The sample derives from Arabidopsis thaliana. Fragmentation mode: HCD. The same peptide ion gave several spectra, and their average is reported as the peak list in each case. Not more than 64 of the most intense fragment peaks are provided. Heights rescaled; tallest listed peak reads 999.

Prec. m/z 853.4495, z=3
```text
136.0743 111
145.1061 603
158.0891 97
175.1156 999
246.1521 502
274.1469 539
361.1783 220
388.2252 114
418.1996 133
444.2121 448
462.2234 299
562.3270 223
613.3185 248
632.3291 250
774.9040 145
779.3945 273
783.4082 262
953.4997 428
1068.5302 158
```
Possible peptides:
1) [+144.1021]-ESTLGFVDLLRDDYVEK[+144.1021]DR	confident, 99%
Modified residues: an iTRAQ 4-plex tag on the N-terminus and an iTRAQ 4-plex tag on K17 | Theoretical neutral mass: 2557.3268 Da | Explained intensity: 94% | Cleavages seen: 10 of 18 | From protein: Ribulose bisphosphate carboxylase large chain (rbcL, O03042) | Protein positions: 340-358
Assignments:
mz,ion
136.0743,immonium Y
145.1061,cleaved tag
158.0891,y1-NH3
175.1156,y1
246.1521,a1
274.1469,b1
361.1783,b2
388.2252,K[+144.1021]D internal
444.2121,b3-H2O
462.2234,b3
562.3270,y3
632.3291,b5
774.9040,y11-NH3++
779.3945,b6
783.4082,y11++
953.4997,y6
1068.5302,y7